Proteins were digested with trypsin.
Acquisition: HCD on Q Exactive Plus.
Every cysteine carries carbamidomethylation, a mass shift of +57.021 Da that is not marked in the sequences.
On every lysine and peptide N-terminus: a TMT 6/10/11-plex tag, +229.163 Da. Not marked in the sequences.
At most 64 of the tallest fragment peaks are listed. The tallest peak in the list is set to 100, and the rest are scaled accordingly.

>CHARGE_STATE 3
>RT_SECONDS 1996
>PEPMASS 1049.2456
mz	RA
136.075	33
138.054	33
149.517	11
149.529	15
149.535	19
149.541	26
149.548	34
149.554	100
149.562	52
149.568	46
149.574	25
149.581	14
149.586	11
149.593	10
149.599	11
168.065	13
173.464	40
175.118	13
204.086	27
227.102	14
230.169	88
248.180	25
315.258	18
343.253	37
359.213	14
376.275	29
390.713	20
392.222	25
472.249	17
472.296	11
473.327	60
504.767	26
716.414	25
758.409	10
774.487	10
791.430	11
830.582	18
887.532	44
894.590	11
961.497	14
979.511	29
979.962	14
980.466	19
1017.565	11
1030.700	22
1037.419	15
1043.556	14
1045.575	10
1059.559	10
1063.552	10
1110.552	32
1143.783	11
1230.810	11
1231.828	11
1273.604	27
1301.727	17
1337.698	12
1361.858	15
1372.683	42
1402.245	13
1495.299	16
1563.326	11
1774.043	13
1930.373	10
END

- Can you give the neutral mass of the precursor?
  Applying (m/z − 1.00728) × 3 yields 3144.715 Da.

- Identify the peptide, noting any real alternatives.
  LPYGMTSMYVPESVMSLSIKPK - confident

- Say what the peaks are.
  imm Y: 136.075
tag ion: 230.169
a1: 315.258
b1: 343.253
y1: 376.275
y2: 473.327
y10++: 774.487
b5: 791.430
y3: 830.582
y12++: 887.532
b7-H2O: 961.497
b7: 979.511
y5: 1030.700
b8: 1110.552
y6: 1143.783
y7: 1230.810
b9: 1273.604
y8: 1361.858
b10: 1372.683
y21++: 1402.245
y12: 1774.043

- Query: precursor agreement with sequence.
  The theoretical m/z is 1049.2488, which gives an error of -3.0 ppm.

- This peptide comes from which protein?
  Elongation factor G, mitochondrial (MEF1, G0SBX5, Chaetomium thermophilum), residues 986 to 1007.